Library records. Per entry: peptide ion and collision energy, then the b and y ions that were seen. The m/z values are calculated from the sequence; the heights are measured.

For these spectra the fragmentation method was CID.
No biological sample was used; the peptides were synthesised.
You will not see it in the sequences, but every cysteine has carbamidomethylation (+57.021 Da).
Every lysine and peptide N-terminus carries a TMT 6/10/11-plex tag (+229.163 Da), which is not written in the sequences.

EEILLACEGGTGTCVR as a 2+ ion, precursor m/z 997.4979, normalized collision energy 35
359.213	38	b1
488.255	69	b2
592.287	3	y5
601.339	81	b3
693.335	6	y6
697.332	3	y13^2+
714.424	66	b4
750.356	19	y7
753.874	6	y14^2+
807.378	69	y8
818.395	6	y15^2+
827.508	75	b5
898.545	69	b6
936.420	44	y9
1058.575	50	b7
1096.451	66	y10
1167.488	100	y11
1187.618	50	b8
1244.639	9	b9
1280.572	78	y12
1301.661	9	b10
1393.656	66	y13
1402.708	9	b11
1506.740	34	y14
1560.778	6	b13
1635.783	22	y15
1720.808	3	b14

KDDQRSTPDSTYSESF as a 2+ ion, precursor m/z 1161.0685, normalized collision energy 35
587.428	7	b1
632.256	2	y5
693.891	1	b8^2+
702.455	33	b2
733.304	2	y6
751.404	59	b9^2+
752.831	3	y13^2+
794.920	1	b10^2+
817.482	100	b3
820.336	4	y7
845.444	3	b11^2+
926.976	7	b12^2+
945.541	3	b4
970.492	2	b13^2+
1032.416	7	y9
1035.013	29	b14^2+
1078.529	13	b15^2+
1101.642	6	b5
1133.463	9	y10
1188.674	1	b6
1289.721	5	b7
1376.596	3	y12
1501.801	17	b9
1504.655	43	y13
1619.682	15	y14
1734.709	2	y15

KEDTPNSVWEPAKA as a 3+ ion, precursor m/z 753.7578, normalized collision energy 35
308.205	3	y4^2+
358.739	2	b2^2+
416.252	39	b3^2+
447.313	3	y2
466.776	5	b4^2+
518.350	3	y3
558.816	1	y8^2+
572.324	12	b6^2+
587.428	1	b1
615.403	100	y4
664.364	5	y10^2+
665.374	48	b8^2+
714.888	3	y11^2+
716.471	1	b2
758.414	9	b9^2+
822.935	99	b10^2+
831.498	10	b3
871.462	2	b11^2+
906.980	1	b12^2+
930.525	35	y6
932.545	7	b4
1029.593	3	y7
1116.625	2	y8
1143.641	1	b6
1230.668	2	y9
1327.721	2	y10
1329.741	4	b8
1428.768	6	y11
1515.821	1	b9
1644.863	1	b10

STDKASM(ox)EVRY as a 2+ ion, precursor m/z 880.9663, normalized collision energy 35
317.202	4	b1
338.182	5	y2
418.250	2	b2
436.203	2	y7^2+
437.251	72	y3
524.806	4	b6^2+
533.277	100	b3
566.293	7	y4
598.323	2	b7^2+
614.831	98	y8^2+
662.845	4	b8^2+
672.345	5	y9^2+
712.379	6	b9^2+
713.329	4	y5
722.869	5	y10^2+
790.429	46	b10^2+
800.361	28	y6
890.535	5	b4
961.572	9	b5
1048.604	5	b6
1195.639	2	b7
1228.656	54	y8
1324.682	35	b8
1343.683	4	y9
1423.750	5	b9
1444.730	2	y10

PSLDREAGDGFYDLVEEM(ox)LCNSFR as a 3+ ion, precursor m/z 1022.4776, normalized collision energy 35
464.258	5	b6^2+
585.801	100	b9^2+
642.366	20	b4
683.293	20	y5
769.378	10	b12^2+
796.377	10	y6
798.467	5	b5
826.891	70	b13^2+
846.374	15	y13^2+
883.433	60	b14^2+
919.908	10	y14^2+
932.968	35	b15^2+
943.412	15	y7
997.489	25	b16^2+
998.547	30	b7
1055.568	5	b8
1062.010	20	b17^2+
1072.455	10	y8
1134.483	5	y19^2+
1135.528	10	b18^2+
1170.595	5	b9
1192.070	15	b19^2+
1201.498	20	y9
1212.533	20	y20^2+
1227.617	5	b10
1300.566	20	y10
1329.107	5	b21^2+
1370.105	5	y23^2+
1413.650	30	y11
1446.157	10	b23^2+
1895.830	20	y15